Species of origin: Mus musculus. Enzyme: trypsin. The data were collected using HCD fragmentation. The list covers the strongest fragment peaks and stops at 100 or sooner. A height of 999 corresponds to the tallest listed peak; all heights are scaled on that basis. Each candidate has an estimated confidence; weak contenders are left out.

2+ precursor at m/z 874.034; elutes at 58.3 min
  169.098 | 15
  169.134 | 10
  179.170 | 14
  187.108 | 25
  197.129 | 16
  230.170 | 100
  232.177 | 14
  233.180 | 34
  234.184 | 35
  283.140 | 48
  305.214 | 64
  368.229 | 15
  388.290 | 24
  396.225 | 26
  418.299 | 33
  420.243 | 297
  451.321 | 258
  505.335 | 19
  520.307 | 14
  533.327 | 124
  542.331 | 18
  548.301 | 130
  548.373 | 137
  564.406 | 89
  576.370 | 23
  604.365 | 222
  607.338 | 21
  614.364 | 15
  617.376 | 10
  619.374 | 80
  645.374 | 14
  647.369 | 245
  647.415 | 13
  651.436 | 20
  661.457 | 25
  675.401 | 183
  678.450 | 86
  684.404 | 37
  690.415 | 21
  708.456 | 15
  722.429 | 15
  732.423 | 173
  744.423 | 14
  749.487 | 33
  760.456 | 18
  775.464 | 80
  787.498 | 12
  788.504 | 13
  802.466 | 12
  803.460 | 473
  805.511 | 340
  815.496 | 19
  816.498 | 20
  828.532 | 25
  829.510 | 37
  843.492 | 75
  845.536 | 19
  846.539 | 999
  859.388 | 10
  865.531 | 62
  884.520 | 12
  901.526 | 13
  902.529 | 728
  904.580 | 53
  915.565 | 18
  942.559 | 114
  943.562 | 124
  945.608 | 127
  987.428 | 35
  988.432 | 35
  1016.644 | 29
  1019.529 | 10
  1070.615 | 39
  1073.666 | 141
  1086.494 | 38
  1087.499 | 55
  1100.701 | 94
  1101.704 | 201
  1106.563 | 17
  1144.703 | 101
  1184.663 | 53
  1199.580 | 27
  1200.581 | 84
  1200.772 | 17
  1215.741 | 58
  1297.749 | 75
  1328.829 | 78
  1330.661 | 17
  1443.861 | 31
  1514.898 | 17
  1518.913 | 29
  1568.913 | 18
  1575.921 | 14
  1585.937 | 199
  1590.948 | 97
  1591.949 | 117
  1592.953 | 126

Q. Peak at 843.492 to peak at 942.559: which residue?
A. With a residue mass of 99.068, valine (V) matches the gap of 99.067.

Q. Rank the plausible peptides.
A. (tmtpro)-DQVPVVPGSLK(tmtpro), probability 99%

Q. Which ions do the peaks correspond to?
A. 305.214 is whole tag, 420.243 is b1, 451.321 is y1, 520.307 is a2, 548.301 is b2, 564.406 is y2, 619.374 is a3, 647.369 is b3, 651.436 is y3, 708.456 is y4, 744.423 is b4, 787.498 is y5-H2O, 805.511 is y5, 815.496 is a5, 816.498 is a5 13C, 843.492 is b5, 904.580 is y6, 942.559 is b6, 943.562 is b6 13C, 1100.701 is y8

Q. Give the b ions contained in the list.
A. b1, b2, b3, b4, b5 and b6.

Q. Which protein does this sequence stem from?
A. Microtubule-associated protein 6 (Map6, Q7TSJ2), residues 619 to 629.

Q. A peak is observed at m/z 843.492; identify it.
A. That peak, m/z 843.492, is b5: the first 5 residues (DQVPV), charge 1+.